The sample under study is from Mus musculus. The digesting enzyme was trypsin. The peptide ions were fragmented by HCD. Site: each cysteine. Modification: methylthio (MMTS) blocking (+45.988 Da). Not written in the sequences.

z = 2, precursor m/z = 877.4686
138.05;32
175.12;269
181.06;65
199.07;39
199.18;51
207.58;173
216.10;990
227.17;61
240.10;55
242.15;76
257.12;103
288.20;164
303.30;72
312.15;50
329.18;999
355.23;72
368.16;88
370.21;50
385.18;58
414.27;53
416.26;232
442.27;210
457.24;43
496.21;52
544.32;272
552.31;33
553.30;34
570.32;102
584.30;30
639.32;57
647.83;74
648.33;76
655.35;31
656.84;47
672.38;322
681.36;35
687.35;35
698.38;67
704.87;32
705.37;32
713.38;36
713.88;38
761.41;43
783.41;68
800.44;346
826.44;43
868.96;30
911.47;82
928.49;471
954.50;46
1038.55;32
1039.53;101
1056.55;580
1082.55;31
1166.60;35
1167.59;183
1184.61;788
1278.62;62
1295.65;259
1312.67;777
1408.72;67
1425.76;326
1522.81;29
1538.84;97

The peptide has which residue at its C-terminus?
Arginine, R.

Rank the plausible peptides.
#1 SQLLQQQQQQQQLR [confident]

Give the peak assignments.
175.12  y_1
288.20  y_2
416.26  y_3
544.32  y_4
672.38  y_5
800.44  y_6
928.49  y_7
1056.55  y_8
1184.61  y_9
1312.67  y_10
656.84  y_10++
1425.76  y_11
713.38  y_11++
1538.84  y_12
216.10  b_2
329.18  b_3
442.27  b_4
570.32  b_5
698.38  b_6
826.44  b_7
954.50  b_8
1082.55  b_9
655.35  y_5-NH3
783.41  y_6-NH3
911.47  y_7-NH3
1039.53  y_8-NH3
1167.59  y_9-NH3
584.30  y_9-NH3++
1295.65  y_10-NH3
1408.72  y_11-NH3
704.87  y_11-NH3++
761.41  y_12-NH3++
199.07  b_2-NH3
312.15  b_3-NH3
552.31  b_5-H2O
553.30  b_5-NH3
681.36  b_6-NH3
414.27  a_4
868.96  p-NH3++
199.18  internal LL-CO
227.17  internal LL
242.15  internal QL
257.12  internal QQ
355.23  internal QLL
370.21  internal LQQ
385.18  internal QQQ
705.37  y_11-NH3++ 13C
713.88  y_11++ 13C

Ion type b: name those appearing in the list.
b2, b3, b4, b5, b6, b7, b8 and b9.

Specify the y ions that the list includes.
y1, y2, y3, y4, y5, y6, y7, y8, y9, y10, y11 and y12.

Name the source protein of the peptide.
Nuclear receptor corepressor 1 (Ncor1, Q5RIM6), residues 54 to 67.

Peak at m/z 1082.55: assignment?
The ion observed at m/z 1082.55 is b_9. It represents the first 9 residues (SQLLQQQQQ), charge 1+.